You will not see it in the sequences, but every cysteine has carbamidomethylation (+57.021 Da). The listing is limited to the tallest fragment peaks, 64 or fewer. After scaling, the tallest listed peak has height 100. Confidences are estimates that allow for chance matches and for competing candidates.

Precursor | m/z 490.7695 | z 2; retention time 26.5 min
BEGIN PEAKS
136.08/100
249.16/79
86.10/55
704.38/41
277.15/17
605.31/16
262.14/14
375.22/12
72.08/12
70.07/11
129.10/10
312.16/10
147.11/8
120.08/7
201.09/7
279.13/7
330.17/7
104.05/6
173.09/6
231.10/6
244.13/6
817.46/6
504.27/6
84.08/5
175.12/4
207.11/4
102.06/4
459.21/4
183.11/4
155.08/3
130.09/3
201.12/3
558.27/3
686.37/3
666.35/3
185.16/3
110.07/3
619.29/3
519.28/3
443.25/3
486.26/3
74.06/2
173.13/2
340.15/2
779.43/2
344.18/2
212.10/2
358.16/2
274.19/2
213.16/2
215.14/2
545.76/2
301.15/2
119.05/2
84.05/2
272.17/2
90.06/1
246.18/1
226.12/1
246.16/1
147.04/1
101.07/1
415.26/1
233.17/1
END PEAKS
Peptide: YIVTELDK - near certain, 99%
PTMs: none | Elemental formula: C45H73N9O15 | Theoretical neutral mass: 979.5226 Da | Precursor error: +1.9 ppm | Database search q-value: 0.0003 | Protein: Alkaline phosphatase (MXAN_1389, Q1DCH7) | Species: Myxococcus xanthus | Order not fixed by the main ion series: none
Explained peaks: immonium V (72.08) | immonium T (74.06) | immonium E-H2O (84.05) | immonium K-NH3 (84.08) | immonium L/I (86.10) | immonium E (102.06) | y1-H2O (129.10) | y1-NH3 (130.09) | immonium Y (136.08) | y1 (147.11) | internal VT-CO (173.13) | internal VT-H2O (183.11) | internal IV-CO (185.16) | internal VT (201.12) | internal IV (213.16) | internal TE (231.10) | y2-H2O (244.13) | a2 (249.16) | y2 (262.14) | b2 (277.15) | internal VTE-H2O (312.16) | internal VTE (330.17) | internal ELD-H2O (340.15) | y6-NH3++ (344.18) | internal ELD (358.16) | y3 (375.22) | internal IVTE (443.25) | internal TELD (459.21) | y4-H2O (486.26) | y4 (504.27) | y5 (605.31) | y6-H2O (686.37) | y6 (704.38) | y7 (817.46)

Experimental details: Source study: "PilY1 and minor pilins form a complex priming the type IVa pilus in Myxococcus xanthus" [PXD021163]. This sample is of Myxococcus xanthus DK 1622 origin. Experimental condition: strain: DK1622 derivative. Proteins were proteolysed with trypsin. Mass spectrometer used: Q Exactive.